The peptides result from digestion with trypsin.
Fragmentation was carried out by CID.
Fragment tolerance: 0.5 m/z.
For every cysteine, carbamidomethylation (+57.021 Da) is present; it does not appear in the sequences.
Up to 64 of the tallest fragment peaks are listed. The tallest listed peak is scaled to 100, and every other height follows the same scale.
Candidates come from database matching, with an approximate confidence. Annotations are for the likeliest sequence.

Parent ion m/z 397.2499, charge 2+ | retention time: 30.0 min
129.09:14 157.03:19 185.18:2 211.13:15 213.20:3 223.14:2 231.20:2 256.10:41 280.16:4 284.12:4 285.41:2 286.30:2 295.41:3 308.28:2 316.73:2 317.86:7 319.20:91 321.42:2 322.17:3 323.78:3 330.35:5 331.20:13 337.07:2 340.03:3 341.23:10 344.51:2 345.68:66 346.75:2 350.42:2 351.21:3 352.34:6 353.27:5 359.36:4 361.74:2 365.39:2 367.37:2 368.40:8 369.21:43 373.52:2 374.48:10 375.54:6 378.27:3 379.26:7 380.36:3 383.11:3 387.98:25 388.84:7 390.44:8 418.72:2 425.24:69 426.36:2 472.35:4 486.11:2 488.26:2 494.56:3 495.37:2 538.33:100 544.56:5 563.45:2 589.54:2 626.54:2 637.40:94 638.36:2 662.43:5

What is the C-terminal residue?
It is leucine or isoleucine (L/I).

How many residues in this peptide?
8 residues long.

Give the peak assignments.
ion	m/z
a2	129.09
b2	157.03
y2	231.20
b3	256.10
y6^2	319.20
a4	341.23
b4	369.21
prec-18^2	387.98
y4	425.24
y5	538.33
b6	563.45
y6	637.40
y6 iso1	638.36
b7	662.43

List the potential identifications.
GVVIGHVL - 99%

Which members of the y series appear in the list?
y2, y4, y5 and y6.

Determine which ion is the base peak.
For m/z 538.33, the assignment is y5: the last 5 residues (IGHVL), charge 1+.

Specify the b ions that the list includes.
b2, b3, b4, b6 and b7.